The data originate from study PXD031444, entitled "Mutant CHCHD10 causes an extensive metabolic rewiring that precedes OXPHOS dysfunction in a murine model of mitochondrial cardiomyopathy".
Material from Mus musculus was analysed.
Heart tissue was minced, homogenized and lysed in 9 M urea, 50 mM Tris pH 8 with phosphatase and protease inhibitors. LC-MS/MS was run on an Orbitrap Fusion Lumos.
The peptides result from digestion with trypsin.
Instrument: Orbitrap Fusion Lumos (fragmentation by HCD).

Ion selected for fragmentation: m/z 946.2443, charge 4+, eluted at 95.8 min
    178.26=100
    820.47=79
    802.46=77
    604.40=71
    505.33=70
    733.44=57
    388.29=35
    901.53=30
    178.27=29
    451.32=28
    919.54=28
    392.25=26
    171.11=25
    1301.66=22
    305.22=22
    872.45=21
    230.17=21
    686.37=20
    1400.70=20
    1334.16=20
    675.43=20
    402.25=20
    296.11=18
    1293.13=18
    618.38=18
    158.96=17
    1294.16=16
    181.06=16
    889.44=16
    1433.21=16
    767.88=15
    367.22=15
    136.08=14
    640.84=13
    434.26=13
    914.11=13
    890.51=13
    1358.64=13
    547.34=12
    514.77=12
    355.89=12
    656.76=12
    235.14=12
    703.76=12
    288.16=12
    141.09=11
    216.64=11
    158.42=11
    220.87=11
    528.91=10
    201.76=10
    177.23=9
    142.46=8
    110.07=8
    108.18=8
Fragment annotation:
402.25 → y3 +LRN
686.37 → y5 +HF
872.45 → y6 +W
392.25 → b1 +[+304.2071]-S
505.33 → b2 +L
604.40 → b3 +V
733.44 → b4 +E
820.47 → b5 +S
919.54 → b6 +V
802.46 → b5-18
901.53 → b6-18
110.07 → imm(H)
305.22 → cleaved tag
Top candidate: [+304.2071]-SLVESVPTPSM[+15.9949]NK[+304.2071]ESNVEEEVWHFLRN [0.90]
Formula: C154[13C]14H263N39[15N]4O53S
Monoisotopic mass: 3780.9278 Da
Matched intensity: 42%
Protein match: Inorganic pyrophosphatase 2, mitochondrial (Ppa2, Q91VM9)
Location: 304-330
Species: Mus musculus
Precursor neutral mass: 3780.948 Da
Order not shown by the fragments: P7-V21, H23-F24, L25-N27